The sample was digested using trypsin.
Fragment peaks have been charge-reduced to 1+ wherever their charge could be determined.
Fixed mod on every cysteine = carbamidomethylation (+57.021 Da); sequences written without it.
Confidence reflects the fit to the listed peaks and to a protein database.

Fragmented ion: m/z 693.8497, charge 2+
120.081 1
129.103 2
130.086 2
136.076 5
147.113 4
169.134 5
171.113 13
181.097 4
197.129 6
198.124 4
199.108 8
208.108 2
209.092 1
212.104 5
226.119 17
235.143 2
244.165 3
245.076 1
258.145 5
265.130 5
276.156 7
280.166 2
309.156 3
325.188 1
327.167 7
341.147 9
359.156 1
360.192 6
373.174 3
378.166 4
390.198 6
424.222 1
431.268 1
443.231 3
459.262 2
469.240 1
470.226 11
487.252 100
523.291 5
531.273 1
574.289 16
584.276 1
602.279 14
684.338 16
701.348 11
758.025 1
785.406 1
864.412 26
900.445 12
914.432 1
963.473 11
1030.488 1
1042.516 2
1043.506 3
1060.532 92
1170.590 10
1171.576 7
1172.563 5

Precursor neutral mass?
First m/z − 1.00728, then × 2: 1385.685 Da.

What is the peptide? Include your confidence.
#1 TPQPVYVDPNEK, 99%

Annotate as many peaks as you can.
- 487.252: y4+
- 1060.532: y9+
- 864.412: y7+
- 226.119: int. PQ
- 574.289: int. PVYVD
- 602.279: y5+
- 171.113: a2+
- 900.445: b8+
- 701.348: y6+
- 470.226: y4-NH3+
- 963.473: y8+
- 1170.590: y10-H2O+
- 341.147: int. PNE
- 199.108: b2+
- 1171.576: y10-NH3+
- 276.156: y2+
- 327.167: b3+
- 360.192: int. PVY
- 197.129: int. PV
- 390.198: y3+
- 258.145: y2-H2O+
- 169.134: int. PV-CO
- 136.076: imm. Y
- 212.104: int. PN
- 523.291: b5+
- 378.166: int. YVD
- 198.124: int. PQ-CO
- 181.097: b2-H2O+
- 147.113: y1+
- 309.156: b3-H2O+
- 1043.506: y9-NH3+
- 373.174: y3-NH3+
- 459.262: int. PVYV
- 1042.516: y9-H2O+
- 130.086: y1-NH3+
- 129.103: y1-H2O+
- 469.240: y4-H2O+
- 424.222: b4+
- 325.188: int. QPV

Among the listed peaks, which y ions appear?
y1, y2, y3, y4, y5, y6, y7, y8 and y9.

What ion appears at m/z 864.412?
For m/z 864.412, the assignment is y7+: the last 7 residues (YVDPNEK), charge 1+.

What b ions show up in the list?
b2, b3, b4, b5 and b8.